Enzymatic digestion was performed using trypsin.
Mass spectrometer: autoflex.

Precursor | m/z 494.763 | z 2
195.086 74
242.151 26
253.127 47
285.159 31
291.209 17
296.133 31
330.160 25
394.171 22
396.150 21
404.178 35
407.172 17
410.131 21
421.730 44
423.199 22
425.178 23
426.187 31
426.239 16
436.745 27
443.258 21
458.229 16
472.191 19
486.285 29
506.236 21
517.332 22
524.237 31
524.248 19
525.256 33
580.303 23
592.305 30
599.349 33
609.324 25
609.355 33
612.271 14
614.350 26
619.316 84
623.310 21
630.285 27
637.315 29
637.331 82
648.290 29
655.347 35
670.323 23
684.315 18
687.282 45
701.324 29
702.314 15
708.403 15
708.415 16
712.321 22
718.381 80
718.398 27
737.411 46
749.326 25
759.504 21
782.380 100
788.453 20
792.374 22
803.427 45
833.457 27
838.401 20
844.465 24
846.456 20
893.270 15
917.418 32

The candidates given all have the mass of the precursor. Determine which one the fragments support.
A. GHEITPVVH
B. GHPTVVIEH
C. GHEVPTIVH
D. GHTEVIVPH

GHTEVIVPH, option D. A count of matched b and y ions gives 2 for A, 2 for B, 3 for C and 7 for D.

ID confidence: 98%
Fragment annotation: 195.086 = b2, 253.127 = y2, 296.133 = b3, 407.172 = b4-H2O, 425.178 = b4, 506.236 = b5-H2O, 524.248 = b5, 619.316 = b6-H2O, 637.331 = b6, 718.381 = b7-H2O, 833.457 = b8